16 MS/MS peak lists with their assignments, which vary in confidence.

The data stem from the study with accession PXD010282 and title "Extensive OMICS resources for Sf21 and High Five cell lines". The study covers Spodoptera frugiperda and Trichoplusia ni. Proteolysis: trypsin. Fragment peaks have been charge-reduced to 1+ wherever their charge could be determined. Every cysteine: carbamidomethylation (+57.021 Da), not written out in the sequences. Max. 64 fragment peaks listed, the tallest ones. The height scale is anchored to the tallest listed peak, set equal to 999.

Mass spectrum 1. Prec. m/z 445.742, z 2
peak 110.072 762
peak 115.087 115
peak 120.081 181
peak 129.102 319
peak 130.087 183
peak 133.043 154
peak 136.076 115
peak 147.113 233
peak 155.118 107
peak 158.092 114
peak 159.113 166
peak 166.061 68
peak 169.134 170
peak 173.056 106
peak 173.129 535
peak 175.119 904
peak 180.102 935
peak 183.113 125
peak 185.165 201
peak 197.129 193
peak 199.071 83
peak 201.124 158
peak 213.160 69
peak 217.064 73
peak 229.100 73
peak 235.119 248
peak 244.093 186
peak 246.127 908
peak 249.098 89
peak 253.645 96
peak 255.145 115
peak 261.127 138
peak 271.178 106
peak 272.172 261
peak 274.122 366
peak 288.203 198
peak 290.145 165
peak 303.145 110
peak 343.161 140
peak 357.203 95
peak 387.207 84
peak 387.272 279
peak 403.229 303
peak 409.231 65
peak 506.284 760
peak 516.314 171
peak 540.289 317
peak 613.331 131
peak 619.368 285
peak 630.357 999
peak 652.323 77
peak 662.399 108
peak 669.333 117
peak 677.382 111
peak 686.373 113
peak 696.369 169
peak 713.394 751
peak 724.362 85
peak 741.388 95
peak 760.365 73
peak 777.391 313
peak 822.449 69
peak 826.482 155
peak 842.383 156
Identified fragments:
y_1-NH3	158.092
y_1	175.119
b_2-CH4SO	197.129
b_2	261.127
y_2-NH3	271.178
y_2	288.203
int(NEV)	343.161
y_3	387.272
y_4	516.314
y_5-NH3	613.331
y_5	630.357
y_6-CH4SO	713.394
y_6-NH3	760.365
y_6	777.391
Candidate: IM(+15.99)NEVIR
Posterior probability: 98%
Next best: nothing close
Share of listed intensity explained: 30% | Bonds covered: 6 of 6 | Measured neutral mass: 889.469 Da | Order not fixed by the main ion series: none

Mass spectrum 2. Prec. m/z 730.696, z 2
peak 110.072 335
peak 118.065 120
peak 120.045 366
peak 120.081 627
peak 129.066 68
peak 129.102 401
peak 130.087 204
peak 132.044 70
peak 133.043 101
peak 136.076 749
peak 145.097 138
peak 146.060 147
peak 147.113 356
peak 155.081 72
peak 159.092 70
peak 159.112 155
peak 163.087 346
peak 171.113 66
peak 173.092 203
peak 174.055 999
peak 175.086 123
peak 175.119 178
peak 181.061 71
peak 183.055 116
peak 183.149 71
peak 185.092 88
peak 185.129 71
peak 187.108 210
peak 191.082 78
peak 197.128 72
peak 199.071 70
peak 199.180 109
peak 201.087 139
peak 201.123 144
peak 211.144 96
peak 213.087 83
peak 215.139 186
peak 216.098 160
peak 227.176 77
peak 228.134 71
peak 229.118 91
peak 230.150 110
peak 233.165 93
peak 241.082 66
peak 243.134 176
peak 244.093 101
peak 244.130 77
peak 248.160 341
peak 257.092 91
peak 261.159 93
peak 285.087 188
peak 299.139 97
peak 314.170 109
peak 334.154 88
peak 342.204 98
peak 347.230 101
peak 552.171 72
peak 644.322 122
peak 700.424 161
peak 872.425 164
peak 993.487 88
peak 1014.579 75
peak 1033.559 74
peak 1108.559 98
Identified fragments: -
Candidate: unknown
Measured neutral mass: 1459.377 Da

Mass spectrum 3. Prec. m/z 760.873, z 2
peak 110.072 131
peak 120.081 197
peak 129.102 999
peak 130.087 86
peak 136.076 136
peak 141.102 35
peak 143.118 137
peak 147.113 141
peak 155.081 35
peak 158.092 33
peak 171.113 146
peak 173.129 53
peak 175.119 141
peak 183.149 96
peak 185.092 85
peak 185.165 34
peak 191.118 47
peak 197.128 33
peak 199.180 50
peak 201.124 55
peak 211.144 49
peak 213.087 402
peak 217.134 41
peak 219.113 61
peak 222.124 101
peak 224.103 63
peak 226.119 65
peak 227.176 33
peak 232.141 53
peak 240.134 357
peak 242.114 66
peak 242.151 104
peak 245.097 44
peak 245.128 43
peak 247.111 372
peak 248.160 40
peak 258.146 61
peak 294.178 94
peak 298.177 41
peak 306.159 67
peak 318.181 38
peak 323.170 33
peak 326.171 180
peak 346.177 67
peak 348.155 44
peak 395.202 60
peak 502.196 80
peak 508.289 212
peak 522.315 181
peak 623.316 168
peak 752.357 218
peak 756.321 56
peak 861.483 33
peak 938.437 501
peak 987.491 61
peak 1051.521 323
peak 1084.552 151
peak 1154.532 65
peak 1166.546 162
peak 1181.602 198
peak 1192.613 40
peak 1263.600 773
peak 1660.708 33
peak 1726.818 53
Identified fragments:
imm Y	136.076
y_1-NH3	158.092
y_1	175.119
y_2	232.141
b_2-H2O	240.134
b_2	258.146
int(PDI)	326.171
y_3	395.202
y_4	508.289
y_5	623.316
y_6	752.357
int(PDIWED)	756.321
y_7	938.437
y_8	1051.521
y_9	1166.546
y_10	1263.600
Candidate: EKPDIWEDIYGR
Posterior probability: 99%
Next best: nothing close
Share of listed intensity explained: 40% | Bonds covered: 10 of 11 | Measured neutral mass: 1519.731 Da | Order not fixed by the main ion series: E1-K2

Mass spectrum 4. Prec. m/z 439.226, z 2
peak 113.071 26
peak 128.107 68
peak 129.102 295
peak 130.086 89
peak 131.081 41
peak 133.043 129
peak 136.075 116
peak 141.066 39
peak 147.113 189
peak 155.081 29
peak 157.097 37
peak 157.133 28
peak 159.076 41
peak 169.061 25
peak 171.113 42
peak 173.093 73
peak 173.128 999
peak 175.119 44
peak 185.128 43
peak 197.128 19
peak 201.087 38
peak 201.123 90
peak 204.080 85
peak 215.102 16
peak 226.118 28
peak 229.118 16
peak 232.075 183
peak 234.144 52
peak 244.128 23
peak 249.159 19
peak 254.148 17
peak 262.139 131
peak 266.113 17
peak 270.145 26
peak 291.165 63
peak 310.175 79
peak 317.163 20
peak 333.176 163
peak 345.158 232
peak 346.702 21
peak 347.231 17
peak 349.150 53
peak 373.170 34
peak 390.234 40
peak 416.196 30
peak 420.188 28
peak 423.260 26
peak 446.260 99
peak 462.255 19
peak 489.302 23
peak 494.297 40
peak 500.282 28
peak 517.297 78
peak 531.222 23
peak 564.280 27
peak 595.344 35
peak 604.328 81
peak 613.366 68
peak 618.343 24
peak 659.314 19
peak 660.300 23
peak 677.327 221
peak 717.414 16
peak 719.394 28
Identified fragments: -
Candidate: no confident match
Measured neutral mass: 876.437 Da

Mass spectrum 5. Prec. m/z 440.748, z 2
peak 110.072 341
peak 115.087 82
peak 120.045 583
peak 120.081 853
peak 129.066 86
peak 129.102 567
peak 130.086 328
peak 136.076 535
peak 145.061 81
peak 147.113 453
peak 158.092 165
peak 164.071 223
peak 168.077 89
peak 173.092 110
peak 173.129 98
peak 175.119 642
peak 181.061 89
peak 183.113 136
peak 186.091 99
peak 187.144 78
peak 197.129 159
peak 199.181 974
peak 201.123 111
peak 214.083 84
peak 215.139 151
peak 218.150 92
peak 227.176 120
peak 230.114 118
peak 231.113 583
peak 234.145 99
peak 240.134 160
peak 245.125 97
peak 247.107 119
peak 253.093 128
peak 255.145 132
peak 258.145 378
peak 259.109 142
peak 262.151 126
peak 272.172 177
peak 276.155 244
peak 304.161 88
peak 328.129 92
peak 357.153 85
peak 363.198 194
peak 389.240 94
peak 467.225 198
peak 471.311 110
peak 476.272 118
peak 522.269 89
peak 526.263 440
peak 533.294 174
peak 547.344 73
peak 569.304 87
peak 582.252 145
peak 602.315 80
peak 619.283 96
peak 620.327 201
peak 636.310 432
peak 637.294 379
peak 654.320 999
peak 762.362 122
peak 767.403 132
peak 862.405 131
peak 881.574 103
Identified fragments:
imm Y	136.076
y_1-NH3	158.092
y_1	175.119
a_2	199.181
b_2	227.176
y_2-NH3	245.125
y_2	262.151
y_3	363.198
y_4	526.263
b_5-NH3	602.315
y_5-H2O	636.310
y_5-NH3	637.294
y_5	654.320
y_6	767.403
Candidate: LIQYTSR
Posterior probability: 98%
Next best: nothing close
Share of listed intensity explained: 37% | Bonds covered: 6 of 6 | Measured neutral mass: 879.481 Da | Order not fixed by the main ion series: none

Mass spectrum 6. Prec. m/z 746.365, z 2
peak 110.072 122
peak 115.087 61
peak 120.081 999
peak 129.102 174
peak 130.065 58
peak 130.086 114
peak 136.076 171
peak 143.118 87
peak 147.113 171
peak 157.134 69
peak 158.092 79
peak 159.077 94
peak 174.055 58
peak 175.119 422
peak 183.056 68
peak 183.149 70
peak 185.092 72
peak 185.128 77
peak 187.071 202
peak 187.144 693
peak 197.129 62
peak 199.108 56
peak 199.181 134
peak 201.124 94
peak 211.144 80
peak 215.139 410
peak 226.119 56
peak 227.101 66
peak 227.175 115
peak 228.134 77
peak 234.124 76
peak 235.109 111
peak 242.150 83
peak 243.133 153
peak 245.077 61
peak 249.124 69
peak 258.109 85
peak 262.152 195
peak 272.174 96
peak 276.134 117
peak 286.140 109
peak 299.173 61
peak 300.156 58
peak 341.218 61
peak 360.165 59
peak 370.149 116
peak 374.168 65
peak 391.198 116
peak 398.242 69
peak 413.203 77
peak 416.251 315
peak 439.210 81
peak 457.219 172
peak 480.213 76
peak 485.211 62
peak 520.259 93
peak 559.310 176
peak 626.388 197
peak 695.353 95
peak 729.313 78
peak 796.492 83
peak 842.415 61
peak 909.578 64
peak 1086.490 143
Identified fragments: -
Candidate: unidentified
Measured neutral mass: 1490.715 Da

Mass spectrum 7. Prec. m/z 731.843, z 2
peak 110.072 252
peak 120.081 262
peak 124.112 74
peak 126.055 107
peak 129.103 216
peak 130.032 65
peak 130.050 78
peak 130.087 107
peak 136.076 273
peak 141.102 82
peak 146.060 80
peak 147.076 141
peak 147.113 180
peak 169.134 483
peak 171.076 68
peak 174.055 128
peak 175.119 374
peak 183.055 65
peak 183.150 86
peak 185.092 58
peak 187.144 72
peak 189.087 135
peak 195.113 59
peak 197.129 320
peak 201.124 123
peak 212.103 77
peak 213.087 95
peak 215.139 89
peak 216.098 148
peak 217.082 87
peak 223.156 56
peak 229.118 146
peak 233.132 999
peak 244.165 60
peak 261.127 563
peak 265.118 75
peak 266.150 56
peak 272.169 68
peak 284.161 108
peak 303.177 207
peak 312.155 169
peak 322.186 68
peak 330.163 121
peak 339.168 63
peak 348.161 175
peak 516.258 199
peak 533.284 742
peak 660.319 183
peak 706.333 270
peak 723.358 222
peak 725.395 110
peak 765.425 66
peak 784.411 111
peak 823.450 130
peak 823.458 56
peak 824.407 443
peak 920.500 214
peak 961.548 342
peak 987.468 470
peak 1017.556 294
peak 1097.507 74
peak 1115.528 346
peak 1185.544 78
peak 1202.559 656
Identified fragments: -
Candidate: none found
Measured neutral mass: 1461.671 Da

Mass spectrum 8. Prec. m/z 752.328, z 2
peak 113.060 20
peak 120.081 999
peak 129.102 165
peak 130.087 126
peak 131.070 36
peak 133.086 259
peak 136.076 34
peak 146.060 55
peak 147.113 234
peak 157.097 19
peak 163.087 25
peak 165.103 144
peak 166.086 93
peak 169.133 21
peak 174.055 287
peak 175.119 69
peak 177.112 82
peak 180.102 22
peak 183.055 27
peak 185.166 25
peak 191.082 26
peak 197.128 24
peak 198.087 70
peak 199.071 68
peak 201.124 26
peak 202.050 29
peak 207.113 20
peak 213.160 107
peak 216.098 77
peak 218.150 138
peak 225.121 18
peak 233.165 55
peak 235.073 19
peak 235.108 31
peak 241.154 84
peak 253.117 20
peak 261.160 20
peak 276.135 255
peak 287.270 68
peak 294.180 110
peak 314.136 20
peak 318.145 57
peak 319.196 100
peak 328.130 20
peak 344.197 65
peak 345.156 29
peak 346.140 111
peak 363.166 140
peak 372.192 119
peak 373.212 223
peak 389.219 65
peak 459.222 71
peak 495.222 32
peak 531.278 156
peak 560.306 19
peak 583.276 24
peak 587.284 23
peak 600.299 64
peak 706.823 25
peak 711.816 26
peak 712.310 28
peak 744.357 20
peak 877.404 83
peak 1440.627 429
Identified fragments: -
Candidate: no peptide assigned
Measured neutral mass: 1502.641 Da

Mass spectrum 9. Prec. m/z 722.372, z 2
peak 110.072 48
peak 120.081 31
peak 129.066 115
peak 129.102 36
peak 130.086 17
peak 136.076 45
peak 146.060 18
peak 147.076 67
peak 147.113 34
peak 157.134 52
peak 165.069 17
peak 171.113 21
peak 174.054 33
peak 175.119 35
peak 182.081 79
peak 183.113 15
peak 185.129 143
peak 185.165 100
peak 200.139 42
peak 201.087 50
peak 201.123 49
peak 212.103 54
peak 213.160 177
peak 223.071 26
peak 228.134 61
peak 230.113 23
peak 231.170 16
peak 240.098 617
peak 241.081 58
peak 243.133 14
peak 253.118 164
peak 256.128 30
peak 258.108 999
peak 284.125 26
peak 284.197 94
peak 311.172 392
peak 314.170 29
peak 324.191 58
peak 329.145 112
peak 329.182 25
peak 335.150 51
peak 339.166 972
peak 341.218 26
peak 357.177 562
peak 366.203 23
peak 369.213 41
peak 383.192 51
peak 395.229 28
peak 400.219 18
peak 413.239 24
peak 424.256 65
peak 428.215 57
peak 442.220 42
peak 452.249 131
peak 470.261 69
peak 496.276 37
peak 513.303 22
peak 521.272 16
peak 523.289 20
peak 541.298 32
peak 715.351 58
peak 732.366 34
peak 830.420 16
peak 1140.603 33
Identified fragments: -
Candidate: not identified
Measured neutral mass: 1442.729 Da

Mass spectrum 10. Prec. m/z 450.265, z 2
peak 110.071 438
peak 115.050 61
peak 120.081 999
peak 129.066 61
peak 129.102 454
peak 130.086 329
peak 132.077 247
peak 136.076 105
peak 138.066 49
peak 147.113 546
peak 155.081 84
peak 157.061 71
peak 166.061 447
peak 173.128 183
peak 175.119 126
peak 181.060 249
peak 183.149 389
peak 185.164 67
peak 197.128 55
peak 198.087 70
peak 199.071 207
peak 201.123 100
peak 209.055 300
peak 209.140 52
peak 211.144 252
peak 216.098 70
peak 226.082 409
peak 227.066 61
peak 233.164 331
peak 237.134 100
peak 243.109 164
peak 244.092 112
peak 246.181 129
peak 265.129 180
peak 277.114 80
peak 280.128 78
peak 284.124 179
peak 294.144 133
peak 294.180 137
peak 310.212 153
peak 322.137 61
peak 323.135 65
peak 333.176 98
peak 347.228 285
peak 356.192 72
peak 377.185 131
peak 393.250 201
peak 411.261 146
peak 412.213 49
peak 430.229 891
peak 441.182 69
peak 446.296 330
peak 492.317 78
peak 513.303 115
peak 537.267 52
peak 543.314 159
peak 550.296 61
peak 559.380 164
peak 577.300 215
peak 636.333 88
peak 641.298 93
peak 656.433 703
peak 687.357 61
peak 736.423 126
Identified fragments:
y_1-H2O	129.102
y_1-NH3	130.086
y_1	147.113
a_2	216.098
b_2-H2O	226.082
b_2-NH3	227.066
b_2	244.092
y_2	246.181
int(PIV)	310.212
b_3-H2O	323.135
y_3	347.228
int(PIVT)	411.261
y_4	446.296
y_5	559.380
b_6-H2O	636.333
y_6	656.433
Candidate: ENPIVTVK
Posterior probability: 98%
Next best: nothing close
Share of listed intensity explained: 32% | Bonds covered: 6 of 7 | Measured neutral mass: 898.515 Da | Order not fixed by the main ion series: E1-N2

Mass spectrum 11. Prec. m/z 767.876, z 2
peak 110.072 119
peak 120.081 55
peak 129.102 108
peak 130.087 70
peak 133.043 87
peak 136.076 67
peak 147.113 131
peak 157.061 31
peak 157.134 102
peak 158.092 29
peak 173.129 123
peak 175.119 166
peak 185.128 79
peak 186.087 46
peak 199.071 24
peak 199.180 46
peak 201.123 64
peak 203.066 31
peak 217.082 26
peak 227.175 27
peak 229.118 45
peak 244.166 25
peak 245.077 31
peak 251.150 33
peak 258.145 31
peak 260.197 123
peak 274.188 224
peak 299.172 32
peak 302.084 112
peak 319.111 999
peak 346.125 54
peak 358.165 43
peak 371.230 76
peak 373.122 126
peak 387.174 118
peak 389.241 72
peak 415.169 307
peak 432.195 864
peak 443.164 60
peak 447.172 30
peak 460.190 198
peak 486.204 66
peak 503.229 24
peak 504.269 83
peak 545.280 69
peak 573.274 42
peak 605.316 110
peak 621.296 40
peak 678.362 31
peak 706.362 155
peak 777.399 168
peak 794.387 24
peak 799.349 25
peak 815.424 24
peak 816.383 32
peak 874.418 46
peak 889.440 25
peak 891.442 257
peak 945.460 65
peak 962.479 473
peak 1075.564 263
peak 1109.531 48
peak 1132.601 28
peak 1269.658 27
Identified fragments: -
Candidate: no confident match
Measured neutral mass: 1533.737 Da

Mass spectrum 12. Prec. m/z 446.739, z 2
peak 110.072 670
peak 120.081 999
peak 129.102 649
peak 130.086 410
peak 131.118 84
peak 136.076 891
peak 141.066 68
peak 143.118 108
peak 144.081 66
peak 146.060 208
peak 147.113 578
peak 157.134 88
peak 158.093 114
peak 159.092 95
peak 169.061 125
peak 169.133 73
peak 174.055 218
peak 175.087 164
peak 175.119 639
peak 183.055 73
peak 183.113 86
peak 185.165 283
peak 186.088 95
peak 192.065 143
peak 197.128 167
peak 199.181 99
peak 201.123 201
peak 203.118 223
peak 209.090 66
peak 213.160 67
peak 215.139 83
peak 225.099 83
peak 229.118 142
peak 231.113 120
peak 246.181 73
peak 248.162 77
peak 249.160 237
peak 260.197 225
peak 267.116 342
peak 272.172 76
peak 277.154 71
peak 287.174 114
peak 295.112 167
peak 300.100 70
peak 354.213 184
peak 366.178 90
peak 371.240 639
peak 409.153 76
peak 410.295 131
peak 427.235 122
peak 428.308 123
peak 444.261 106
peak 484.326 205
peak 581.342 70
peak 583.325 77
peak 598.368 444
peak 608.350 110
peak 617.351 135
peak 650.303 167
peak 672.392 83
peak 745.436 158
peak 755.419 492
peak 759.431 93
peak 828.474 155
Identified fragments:
imm F	120.081
y_1-NH3	158.093
y_1	175.119
b_2-CH4SO	231.113
a_2	267.116
b_2	295.112
y_3-NH3	354.213
y_3	371.240
b_3	409.153
y_4	484.326
y_5-NH3	581.342
y_5	598.368
y_6	745.436
Candidate: M(+15.99)FNIPVR
Posterior probability: 85%
Next best: nothing close
Share of listed intensity explained: 31% | Bonds covered: 5 of 6 | Measured neutral mass: 891.463 Da | Order not fixed by the main ion series: P5-V6

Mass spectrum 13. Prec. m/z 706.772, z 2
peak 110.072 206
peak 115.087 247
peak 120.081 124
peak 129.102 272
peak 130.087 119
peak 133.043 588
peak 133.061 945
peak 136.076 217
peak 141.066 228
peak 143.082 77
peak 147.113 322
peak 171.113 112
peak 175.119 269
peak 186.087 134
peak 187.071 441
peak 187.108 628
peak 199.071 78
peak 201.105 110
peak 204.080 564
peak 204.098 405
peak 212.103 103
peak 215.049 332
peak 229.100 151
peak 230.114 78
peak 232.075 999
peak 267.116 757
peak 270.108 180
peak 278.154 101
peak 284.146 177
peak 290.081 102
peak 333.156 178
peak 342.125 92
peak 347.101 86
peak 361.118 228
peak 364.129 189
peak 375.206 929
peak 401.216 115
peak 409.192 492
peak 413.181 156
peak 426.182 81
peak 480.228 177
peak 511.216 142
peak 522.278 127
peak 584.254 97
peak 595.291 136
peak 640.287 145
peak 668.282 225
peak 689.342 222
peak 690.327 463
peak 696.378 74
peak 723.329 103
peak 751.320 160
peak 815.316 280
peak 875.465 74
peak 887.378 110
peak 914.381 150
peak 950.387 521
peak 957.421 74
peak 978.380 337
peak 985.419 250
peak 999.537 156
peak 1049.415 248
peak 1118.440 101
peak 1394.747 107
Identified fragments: -
Candidate: no confident match
Measured neutral mass: 1411.529 Da

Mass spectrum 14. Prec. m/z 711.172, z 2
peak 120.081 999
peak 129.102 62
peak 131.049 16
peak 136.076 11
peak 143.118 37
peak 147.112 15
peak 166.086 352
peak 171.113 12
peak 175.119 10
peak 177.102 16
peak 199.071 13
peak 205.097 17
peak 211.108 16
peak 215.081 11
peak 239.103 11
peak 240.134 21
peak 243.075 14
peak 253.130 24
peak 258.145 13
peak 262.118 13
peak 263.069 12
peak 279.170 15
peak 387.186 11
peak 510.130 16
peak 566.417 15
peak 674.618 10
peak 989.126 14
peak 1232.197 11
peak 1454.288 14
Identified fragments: -
Candidate: unassigned
Measured neutral mass: 1420.329 Da

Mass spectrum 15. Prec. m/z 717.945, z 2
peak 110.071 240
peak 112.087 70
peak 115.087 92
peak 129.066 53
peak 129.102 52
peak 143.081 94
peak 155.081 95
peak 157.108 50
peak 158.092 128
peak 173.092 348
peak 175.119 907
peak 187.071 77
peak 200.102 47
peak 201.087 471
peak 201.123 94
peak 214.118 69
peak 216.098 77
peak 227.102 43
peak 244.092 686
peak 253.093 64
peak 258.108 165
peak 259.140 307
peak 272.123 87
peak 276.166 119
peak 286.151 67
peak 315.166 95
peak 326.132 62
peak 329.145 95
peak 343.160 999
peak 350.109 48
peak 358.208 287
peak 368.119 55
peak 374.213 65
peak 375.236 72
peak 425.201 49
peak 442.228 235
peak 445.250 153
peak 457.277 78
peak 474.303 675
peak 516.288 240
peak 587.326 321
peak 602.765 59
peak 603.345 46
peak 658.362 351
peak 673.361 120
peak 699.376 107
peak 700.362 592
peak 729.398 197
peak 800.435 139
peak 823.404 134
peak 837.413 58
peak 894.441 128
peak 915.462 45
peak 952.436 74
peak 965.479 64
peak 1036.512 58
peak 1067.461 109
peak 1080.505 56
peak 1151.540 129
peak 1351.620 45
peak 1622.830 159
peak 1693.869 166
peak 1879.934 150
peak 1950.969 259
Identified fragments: -
Candidate: unidentified
Measured neutral mass: 1433.875 Da

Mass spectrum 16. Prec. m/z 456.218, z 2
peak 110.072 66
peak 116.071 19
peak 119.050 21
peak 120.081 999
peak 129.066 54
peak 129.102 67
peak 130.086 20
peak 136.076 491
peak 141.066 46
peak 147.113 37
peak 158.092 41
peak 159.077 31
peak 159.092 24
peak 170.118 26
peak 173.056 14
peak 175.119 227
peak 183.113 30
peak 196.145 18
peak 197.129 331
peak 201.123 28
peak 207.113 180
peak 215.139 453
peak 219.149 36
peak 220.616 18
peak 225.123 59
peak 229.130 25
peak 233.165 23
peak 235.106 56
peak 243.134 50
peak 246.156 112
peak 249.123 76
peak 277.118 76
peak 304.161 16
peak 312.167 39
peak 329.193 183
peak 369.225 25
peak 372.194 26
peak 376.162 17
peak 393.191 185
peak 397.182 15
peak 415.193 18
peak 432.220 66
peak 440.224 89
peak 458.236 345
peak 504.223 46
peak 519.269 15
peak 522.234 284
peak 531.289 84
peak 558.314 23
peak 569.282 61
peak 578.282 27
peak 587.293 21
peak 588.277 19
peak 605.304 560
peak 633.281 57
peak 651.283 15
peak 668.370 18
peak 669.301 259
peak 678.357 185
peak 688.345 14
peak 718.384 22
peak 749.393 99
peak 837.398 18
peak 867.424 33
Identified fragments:
imm F	120.081
y_1-NH3	158.092
y_1	175.119
a_2	215.139
b_2-H2O	225.123
y_2-NH3	229.130
b_2	243.134
y_2	246.156
int(FE-CO)	249.123
int(FE)	277.118
y_3-CH4SO	329.193
b_3-H2O	372.194
y_3-NH3	376.162
y_3	393.191
y_4-CH4SO	458.236
y_4-H2O	504.223
y_4	522.234
y_5-CH4SO	605.304
y_5	669.301
y_6-CH4SO	718.384
Candidate: ELFEM(+15.99)AR
Posterior probability: 90%
Next best: nothing close
Share of listed intensity explained: 61% | Bonds covered: 5 of 6 | Measured neutral mass: 910.421 Da | Order not fixed by the main ion series: E1-L2